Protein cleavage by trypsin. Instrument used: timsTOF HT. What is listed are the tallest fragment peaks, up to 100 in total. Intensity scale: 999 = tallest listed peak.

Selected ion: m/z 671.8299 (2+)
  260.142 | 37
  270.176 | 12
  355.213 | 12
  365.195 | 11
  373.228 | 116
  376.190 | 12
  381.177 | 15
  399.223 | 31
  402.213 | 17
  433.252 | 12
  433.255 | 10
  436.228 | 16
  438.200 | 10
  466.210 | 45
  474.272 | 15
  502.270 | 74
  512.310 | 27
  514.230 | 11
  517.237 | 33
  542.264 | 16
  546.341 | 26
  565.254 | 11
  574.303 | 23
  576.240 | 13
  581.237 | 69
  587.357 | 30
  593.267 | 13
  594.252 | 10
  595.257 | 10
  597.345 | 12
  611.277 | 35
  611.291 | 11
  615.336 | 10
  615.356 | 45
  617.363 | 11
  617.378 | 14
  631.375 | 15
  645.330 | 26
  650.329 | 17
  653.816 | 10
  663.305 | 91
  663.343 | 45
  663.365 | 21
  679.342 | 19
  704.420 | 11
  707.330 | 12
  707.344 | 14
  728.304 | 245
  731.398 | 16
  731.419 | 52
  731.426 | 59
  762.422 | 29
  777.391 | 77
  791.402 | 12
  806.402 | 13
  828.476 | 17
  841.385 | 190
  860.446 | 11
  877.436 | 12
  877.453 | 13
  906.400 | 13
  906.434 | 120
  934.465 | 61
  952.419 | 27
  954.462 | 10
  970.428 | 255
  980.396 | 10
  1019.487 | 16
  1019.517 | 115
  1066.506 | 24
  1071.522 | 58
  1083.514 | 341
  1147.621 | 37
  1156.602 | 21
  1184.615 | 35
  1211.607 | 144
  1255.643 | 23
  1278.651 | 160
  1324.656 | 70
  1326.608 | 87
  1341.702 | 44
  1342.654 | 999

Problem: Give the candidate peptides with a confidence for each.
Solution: MKIELFDM(+15.99)SGR - very high, 99%

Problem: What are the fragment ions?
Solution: b(2) = 260.142, b(3)-H2O = 355.213, b(3) = 373.228, internal LFD = 376.190, y(4)-CH4SO = 402.213, y(4) = 466.210, a(4) = 474.272, b(4) = 502.270, y(5)-CH4SO = 517.237, y(9)^2+ = 542.264, y(5) = 581.237, a(5) = 587.357, b(5)-H2O = 597.345, b(5) = 615.356, precursor-NH3^2+ = 663.305, y(6) = 728.304, b(6) = 762.422, y(7)-CH4SO = 777.391, y(7) = 841.385, b(7) = 877.453, y(8)-CH4SO = 906.434, y(8)-H2O = 952.419, y(8) = 970.428, y(9)-CH4SO = 1019.517, y(9) = 1083.514, y(10) = 1211.607, precursor = 1342.654